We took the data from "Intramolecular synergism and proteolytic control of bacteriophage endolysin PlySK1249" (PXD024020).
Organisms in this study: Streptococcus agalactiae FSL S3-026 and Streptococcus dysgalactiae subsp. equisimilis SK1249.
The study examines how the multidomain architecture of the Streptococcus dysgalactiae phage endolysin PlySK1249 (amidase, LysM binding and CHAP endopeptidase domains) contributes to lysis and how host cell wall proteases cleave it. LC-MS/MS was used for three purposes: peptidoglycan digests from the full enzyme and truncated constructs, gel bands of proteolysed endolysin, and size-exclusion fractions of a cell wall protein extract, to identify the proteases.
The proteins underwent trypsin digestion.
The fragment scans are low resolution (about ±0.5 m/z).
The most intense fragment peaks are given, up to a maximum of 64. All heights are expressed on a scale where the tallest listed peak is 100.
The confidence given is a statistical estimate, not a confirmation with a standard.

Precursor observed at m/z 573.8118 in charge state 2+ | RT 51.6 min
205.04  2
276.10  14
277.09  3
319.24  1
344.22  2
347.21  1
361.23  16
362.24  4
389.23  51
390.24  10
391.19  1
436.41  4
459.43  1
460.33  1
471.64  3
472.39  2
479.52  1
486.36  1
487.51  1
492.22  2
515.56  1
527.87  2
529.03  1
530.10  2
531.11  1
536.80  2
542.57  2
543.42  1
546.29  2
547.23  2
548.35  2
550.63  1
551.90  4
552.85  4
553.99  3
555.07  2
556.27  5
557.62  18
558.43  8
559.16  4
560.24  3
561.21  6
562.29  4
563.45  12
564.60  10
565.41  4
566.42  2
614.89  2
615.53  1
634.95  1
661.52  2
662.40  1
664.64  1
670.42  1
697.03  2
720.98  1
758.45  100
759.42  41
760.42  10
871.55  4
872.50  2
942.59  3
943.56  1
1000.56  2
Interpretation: GFAIPSNDVVK 0.99
Modified residues: none
Formula: C52H83N13O16
Error: +0.8 ppm
Matched intensity: 61%
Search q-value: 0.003
Measured neutral mass: 1145.609 Da
Peptide ends: one end was not made by the enzyme
Stretches of unproven order: G1-F2, P5-V10
Marked peaks: 758.45 y7+, 389.23 b4+, 759.42 y7+ isotope, 361.23 a4+, 276.10 b3+, 390.24 b4+ isotope, 436.41 y8++, 871.55 y8+, 942.59 y9+, 1000.56 b10+, 872.50 y8+ isotope, 943.56 y9+ isotope